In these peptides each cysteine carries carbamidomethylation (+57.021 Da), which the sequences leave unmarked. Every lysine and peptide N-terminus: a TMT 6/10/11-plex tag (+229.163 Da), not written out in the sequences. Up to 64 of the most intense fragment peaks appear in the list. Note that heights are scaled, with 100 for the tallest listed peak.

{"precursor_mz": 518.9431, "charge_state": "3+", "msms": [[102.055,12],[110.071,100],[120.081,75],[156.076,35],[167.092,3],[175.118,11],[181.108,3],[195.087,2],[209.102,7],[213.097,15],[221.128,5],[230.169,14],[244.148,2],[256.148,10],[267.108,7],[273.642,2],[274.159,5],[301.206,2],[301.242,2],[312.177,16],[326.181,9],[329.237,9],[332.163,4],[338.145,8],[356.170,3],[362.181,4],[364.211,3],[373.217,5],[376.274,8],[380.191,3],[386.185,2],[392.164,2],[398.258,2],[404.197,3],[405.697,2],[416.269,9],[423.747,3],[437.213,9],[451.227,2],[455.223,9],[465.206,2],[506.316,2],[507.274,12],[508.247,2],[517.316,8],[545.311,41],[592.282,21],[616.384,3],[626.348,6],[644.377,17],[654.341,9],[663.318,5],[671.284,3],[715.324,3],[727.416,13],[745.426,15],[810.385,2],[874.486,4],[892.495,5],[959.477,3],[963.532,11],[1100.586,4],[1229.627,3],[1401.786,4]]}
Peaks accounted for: y1 +H at 156.076, y2 +G at 213.097, y3 +L at 326.181, y4 +E at 455.223, y5 +H at 592.282, y6 +A at 663.318, y6^2 at 332.163, y7 +F at 810.385, y7^2 at 405.697, b1 +V at 329.237, b2 +S at 416.269, b3 +E at 545.311, b4 +V at 644.377, b5 +T at 745.426, b6 +F at 892.495, b7 +A at 963.532, b8 +H at 1100.586, b9 +E at 1229.627, y2-18 at 195.087, y4-18 at 437.213, b2-18 at 398.258, b5-18 at 727.416, b6-18 at 874.486, a1 at 301.242, a3 at 517.316, a4 at 616.384, internal AH-28 at 181.108, internal AH at 209.102, internal HE at 267.108, internal AHE at 338.145, internal FAH at 356.170, internal HEL-18 at 362.181, internal HEL at 380.191, internal AHEL at 451.227, immonium E at 102.055, immonium H at 110.071, immonium F at 120.081, whole tag at 230.169
Putative IDs:
- VSEVTFAHELGH (0.99)
Formula: C67[13C]4H108N17[15N]O21
Matched intensity: 79%
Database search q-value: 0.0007
Protein's organism: Nematostella vectensis
Precursor neutral mass: 1553.807 Da
Specificity: one end was not made by the enzyme
Residues whose order the peaks leave open: none

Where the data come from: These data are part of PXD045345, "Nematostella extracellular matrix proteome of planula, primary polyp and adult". This one is from Nematostella vectensis. Sample details: material: decellularized mesoglea (extracellular matrix). Proteolytic enzyme: trypsin. Run on Q Exactive.